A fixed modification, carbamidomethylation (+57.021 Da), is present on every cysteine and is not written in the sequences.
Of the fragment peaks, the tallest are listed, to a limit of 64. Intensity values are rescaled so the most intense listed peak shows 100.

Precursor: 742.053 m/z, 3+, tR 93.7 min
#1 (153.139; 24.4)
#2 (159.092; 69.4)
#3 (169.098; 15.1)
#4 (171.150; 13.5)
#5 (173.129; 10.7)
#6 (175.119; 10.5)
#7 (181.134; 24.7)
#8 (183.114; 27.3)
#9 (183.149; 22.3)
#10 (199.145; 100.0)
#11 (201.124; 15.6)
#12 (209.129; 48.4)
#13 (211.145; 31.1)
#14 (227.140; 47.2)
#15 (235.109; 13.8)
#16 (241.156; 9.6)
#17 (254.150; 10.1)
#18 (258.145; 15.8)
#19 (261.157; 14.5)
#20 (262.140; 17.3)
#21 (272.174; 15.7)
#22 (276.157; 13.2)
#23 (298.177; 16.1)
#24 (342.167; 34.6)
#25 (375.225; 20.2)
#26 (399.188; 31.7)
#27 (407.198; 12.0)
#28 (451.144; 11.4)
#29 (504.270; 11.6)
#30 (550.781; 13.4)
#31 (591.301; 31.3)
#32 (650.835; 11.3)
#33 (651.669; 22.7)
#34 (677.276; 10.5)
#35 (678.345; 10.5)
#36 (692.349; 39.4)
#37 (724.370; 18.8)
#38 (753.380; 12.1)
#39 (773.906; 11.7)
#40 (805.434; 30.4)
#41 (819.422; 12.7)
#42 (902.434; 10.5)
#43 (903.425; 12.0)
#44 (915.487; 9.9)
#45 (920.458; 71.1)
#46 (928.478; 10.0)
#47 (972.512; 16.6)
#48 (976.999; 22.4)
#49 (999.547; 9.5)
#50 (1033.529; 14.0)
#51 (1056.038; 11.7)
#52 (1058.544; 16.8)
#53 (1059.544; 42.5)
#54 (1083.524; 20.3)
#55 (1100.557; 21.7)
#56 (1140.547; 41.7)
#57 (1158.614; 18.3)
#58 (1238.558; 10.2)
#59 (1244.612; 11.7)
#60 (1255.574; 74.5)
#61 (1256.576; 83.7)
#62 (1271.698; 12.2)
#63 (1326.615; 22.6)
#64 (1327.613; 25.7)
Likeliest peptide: ISAPAFHANRPFVYFVMEK
Match confidence: strong
Other contenders: none in contention
Backbone bonds with an ion: 7 of 18
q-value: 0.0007
Protein: Serpin-5 (692688, Q6Q2D5)
Labelled peaks:
- y2, 276.157
- y3, 407.198
- y13 2+, 819.422
- y15 2+, 928.478
- y16 2+, 976.999
- y16 3+, 651.669
- y18 2+, 1056.038
- b2, 201.124
- y2-H2O, 258.145
- b2-H2O, 183.114
- b3-H2O, 254.150
- a2, 173.129

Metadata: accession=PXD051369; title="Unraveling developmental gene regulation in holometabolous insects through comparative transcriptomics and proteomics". The sample comes from Bombyx mori. Sample conditions: material: whole animal; time: pupa, day 3 post-pupation; stage: pupa. Enzyme: trypsin. Tandem mass spectra were obtained on Orbitrap Exploris 480 by means of HCD fragmentation.